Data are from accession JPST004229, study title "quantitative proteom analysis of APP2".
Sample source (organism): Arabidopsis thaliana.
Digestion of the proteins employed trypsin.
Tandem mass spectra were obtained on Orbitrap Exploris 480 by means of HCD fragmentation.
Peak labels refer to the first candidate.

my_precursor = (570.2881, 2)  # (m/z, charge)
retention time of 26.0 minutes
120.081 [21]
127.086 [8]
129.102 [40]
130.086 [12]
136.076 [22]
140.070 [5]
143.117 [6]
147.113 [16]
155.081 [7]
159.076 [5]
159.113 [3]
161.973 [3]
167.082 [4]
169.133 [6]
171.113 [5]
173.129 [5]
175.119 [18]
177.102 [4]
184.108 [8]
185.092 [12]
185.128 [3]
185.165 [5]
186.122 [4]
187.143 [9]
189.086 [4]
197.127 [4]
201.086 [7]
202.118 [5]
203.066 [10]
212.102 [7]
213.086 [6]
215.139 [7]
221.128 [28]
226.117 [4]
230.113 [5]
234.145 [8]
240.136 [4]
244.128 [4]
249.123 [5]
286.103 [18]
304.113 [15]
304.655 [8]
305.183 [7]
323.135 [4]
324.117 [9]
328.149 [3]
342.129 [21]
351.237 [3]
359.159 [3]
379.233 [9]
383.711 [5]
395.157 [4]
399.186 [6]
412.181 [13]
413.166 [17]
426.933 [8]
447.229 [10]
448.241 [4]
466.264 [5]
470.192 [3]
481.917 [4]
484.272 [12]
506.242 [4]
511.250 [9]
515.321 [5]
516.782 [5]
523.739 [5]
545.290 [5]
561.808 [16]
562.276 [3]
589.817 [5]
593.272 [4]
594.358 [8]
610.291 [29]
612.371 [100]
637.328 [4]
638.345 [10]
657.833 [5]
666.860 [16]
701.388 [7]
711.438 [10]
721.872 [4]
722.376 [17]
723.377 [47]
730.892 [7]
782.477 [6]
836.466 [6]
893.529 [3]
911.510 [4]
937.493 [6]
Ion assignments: y1 +R 175.119; y4 +TNG 447.229; y5 +Y 610.291; y6 +L 723.377; y7 +I 836.466; y8 +T 937.493; b2 +SD 203.066; b3 +T 304.113; y5-NH3 593.272; b3-H2O 286.103; b4-H2O 399.186; immonium Y 136.076
Best match: SDTILYTNGR
Reliability: 99%
Modifications: none | Chemical formula: C48H78N14O18 | Precursor mass error: -0.2 ppm | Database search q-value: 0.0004 | Observed mass: 1138.562 Da | Stretches of unproven order: S1-D2, T7-G9
Further peaks fit a co-eluting peptide: QTEAVPPIASK (2+, m/z 570.82): y1 147.113; b2 230.113; y2 234.145; y3 305.183; y5 515.321; y6 612.371; y7 711.438; y8 782.477